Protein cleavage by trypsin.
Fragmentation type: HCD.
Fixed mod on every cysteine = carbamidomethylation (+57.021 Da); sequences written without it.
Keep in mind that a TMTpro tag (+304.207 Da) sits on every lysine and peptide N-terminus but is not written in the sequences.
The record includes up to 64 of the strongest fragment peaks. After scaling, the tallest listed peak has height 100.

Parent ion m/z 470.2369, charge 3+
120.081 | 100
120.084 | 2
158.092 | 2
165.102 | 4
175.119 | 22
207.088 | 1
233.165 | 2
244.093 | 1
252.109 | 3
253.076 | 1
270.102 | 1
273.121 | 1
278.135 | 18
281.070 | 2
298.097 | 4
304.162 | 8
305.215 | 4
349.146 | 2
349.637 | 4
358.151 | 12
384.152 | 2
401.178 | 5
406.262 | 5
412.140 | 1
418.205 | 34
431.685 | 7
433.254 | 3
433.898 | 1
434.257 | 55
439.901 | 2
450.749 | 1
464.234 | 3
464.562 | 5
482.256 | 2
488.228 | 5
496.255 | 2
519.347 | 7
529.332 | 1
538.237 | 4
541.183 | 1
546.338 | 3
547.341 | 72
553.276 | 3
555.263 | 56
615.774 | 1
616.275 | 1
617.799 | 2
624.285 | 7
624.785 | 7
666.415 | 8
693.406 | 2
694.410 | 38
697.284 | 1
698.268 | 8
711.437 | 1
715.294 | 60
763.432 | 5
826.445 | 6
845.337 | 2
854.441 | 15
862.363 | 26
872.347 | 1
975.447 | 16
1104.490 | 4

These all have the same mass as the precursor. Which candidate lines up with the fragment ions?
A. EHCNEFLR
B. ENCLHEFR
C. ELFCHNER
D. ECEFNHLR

Selected: C, ELFCHNER.

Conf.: 99%
Ions assigned: 120.081 = immonium F | 158.092 = y1-NH3 | 175.119 = y1 | 244.093 = internal NE | 252.109 = internal HN | 270.102 = internal CH-CO | 278.135 = y4 2+ | 298.097 = internal CH | 304.162 = y2 | 305.215 = intact tag | 349.146 = y5-H2O 2+ | 349.637 = y5-NH3 2+ | 358.151 = y5 2+ | 401.178 = y3-NH3 | 406.262 = a1 | 412.140 = internal CHN | 418.205 = y3 | 431.685 = y6 2+ | 434.257 = b1 | 464.234 = precursor-H2O 3+ | 464.562 = precursor-NH3 3+ | 488.228 = y7 2+ | 496.255 = b5 2+ | 519.347 = a2 | 529.332 = b2-H2O | 538.237 = y4-NH3 | 541.183 = internal CHNE | 547.341 = b2 | 553.276 = b6 2+ | 555.263 = y4 | 617.799 = b7 2+ | 666.415 = a3 | 694.410 = b3 | 697.284 = y5-H2O | 698.268 = y5-NH3 | 715.294 = y5 | 826.445 = a4 | 845.337 = y6-NH3 | 854.441 = b4 | 862.363 = y6 | 975.447 = y7